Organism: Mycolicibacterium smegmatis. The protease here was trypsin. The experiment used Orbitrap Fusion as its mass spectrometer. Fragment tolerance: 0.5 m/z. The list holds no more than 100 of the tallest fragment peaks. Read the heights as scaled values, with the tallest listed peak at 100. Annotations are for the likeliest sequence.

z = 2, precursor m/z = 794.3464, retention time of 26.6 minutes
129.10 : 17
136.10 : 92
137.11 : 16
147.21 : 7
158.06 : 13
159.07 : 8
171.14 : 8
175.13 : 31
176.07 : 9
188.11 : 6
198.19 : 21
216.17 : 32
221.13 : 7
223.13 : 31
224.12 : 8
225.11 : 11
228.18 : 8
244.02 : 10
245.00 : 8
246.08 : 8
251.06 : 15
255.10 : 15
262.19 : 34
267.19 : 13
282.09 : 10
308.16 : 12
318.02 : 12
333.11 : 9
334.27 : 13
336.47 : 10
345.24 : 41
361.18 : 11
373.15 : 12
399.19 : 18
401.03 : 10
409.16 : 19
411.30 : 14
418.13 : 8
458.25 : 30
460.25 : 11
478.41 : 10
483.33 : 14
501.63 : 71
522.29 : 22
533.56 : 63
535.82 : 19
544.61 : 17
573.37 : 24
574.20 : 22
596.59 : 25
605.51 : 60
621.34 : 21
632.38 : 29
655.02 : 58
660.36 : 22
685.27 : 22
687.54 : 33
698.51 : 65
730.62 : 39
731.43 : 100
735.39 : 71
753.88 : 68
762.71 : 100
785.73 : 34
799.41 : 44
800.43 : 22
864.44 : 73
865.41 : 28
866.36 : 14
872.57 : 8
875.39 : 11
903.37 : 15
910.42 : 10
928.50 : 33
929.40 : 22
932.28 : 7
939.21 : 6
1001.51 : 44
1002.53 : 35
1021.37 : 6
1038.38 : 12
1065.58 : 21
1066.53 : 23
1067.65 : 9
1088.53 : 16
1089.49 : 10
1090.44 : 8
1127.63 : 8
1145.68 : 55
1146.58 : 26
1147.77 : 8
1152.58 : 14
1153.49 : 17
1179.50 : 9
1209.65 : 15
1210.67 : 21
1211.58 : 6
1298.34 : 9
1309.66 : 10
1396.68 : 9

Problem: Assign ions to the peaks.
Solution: 175.13 y1, 262.19 y2, 409.16 y3, 522.29 y4, 685.27 y5, 799.41 y6, 928.50 y7, 1065.58 y8, 533.56 y8(2+), 1152.58 y9, 1209.65 y10, 605.51 y10(2+), 730.62 y12(2+), 129.10 b2, 216.17 b3, 660.36 b7, 903.37 b9, 1066.53 b10, 1179.50 b11, 910.42 y7-H2O, 198.19 b3-H2O, 361.18 b4-H2O, 418.13 b5-H2O, 1396.68 b13-NH3, 188.11 a3, 875.39 a9, 785.73 p-H2O(2+), 136.10 immonium Y, 800.43 y6+i, 929.40 y7+i, 1067.65 b10+i

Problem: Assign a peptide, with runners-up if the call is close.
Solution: GASYGSHENYLM[Oxidation]SR
Confidence: 0.99
Also possible: none found

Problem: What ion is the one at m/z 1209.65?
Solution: That peak, m/z 1209.65, is y10: the last 10 residues (GSHENYLMSR), charge 1+.

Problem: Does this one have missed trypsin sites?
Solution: No missed cleavages.

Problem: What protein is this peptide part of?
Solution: Pup deamidase/depupylase (dop, A0QZ49), residues 150 to 163.